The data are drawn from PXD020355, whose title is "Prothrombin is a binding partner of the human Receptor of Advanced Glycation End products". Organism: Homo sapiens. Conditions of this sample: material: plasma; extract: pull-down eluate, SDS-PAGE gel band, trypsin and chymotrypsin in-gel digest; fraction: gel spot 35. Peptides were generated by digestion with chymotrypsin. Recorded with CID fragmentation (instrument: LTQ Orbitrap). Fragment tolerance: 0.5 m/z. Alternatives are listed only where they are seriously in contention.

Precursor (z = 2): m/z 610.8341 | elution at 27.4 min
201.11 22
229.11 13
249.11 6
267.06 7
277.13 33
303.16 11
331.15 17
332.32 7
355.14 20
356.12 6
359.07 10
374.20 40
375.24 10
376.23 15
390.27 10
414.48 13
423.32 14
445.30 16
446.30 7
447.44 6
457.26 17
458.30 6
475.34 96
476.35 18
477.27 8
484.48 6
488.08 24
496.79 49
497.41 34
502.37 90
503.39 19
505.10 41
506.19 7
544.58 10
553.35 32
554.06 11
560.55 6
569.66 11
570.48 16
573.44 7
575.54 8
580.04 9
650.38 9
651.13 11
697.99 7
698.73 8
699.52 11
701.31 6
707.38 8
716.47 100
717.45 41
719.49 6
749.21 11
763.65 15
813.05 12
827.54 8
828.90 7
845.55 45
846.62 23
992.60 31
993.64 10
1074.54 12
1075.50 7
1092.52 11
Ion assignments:
y2 +RK	303.16
y3 +A	374.20
y4 +A	445.30
y5 +G	502.37
y7 +LT	716.47
y8 +E	845.55
y8++	423.32
y9 +F	992.60
y9++	496.79
y10++ +I	553.35
b2 +DI	229.11
b3 +F	376.23
b4 +E	505.10
b6 +LT	719.49
b10	1074.54
y8-H2O	827.54
b6-H2O	701.31
a2	201.11
y3 isotope	375.24
y5 isotope	503.39
b4 isotope	506.19
y7 isotope	717.45
y8 isotope	846.62
y9 isotope	993.64
b10 isotope	1075.50
Match: DIFELTGAARK
Estimated probability: 0.99
Mods: none
Formula: C54H89N15O17
Monoisotopic mass: 1219.6561 Da
Mass error: -2.0 ppm
Explained intensity: 55%
Bonds covered: 9 of 10
Neutral mass: 1219.654 Da
Peptide ends: one end was not made by the enzyme
Stretches of unproven order: L5-T6